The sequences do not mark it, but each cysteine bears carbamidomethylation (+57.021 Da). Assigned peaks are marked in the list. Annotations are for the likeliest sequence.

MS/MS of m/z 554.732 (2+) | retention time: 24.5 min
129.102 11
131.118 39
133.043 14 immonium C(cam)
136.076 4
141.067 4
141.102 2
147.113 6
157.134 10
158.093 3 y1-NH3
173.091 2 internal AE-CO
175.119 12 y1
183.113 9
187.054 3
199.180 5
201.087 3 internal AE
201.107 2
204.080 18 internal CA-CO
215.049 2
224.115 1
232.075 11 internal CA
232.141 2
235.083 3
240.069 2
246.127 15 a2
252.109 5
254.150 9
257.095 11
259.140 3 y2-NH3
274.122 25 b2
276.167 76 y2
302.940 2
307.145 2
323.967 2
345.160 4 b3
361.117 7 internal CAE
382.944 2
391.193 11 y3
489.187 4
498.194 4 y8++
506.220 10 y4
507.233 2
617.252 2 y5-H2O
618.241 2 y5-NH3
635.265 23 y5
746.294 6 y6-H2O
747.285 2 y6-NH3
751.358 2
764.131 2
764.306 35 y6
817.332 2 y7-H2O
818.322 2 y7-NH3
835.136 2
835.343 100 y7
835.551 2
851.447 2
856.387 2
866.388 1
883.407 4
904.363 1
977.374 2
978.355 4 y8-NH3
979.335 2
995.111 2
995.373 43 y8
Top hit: ICAEEDDTR
Chance of being right: 0.99
Chemical formula: C42H69N13O20S
Monoisotopic mass: 1107.4503 Da
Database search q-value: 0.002
Cleavage: one end was not made by the enzyme
Order taken from the database: none

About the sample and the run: Taxonomy: Bombyx mori. The sample: material: whole animal; time: egg, freshly laid (white); stage: egg. Protease: trypsin. Recorded with HCD fragmentation (instrument: Orbitrap Exploris 480).